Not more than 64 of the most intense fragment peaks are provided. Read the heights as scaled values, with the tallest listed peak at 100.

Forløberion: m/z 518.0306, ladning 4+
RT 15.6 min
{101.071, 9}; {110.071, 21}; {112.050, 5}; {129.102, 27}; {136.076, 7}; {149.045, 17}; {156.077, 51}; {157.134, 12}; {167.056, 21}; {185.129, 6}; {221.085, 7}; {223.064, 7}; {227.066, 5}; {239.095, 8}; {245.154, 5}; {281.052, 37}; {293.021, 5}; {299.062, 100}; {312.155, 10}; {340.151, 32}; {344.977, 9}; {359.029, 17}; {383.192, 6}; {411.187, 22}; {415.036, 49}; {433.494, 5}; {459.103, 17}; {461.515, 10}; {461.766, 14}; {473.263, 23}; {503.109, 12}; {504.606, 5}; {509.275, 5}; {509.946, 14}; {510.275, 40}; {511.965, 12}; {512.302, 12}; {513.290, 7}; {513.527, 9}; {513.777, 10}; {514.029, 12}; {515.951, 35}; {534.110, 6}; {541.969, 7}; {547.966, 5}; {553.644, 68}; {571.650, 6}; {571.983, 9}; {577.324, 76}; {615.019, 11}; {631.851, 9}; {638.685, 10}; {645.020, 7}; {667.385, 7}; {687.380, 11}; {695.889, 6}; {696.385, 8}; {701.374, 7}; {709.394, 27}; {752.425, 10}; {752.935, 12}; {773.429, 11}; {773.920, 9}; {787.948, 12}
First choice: [-17.0265]-QDLALQGAKERAHQQKKH, 90%
Elemental formula: C88H145N31O27; Calculated monoisotopic mass: 2068.0926 Da; Cleavages seen: 6 of 17; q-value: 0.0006; Observed mass: 2068.093 Da; Residues the ladder does not order: Q1-D2, G7-K17
Fragment matches:
y15+++	577.324
y14+++	553.644
y1	156.077
y13+++	515.951
b3	340.151
y12++	709.394
y12+++	473.263
b4	411.187
H immonium	110.071
y16++++ isotope	461.766
int. LA-CO	157.134
precursor-NH3++++ isotope	514.029
y13++	773.429
y16+++	615.019
a3	312.155
y16++++	461.515
precursor-NH3++++	513.777
b17+++	638.685
precursor-H2O++++	513.527
Q immonium	101.071
int. LA	185.129
a4	383.192
b2	227.066

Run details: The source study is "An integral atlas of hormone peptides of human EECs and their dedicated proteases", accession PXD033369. Source organism: Homo sapiens. Lysates: urea lysis, methanol/chloroform peptide extraction; supernatants acidified. Reduction/alkylation, Oasis HLB SPE. Nano-LC C18 (Poroshell 50 cm), 95 min gradient, Orbitrap Exploris 480 DDA, stepped HCD. The sample: genotype: CPE knockout. The peptides were not produced by a protease digestion step. The spectra were recorded on Orbitrap Exploris 480.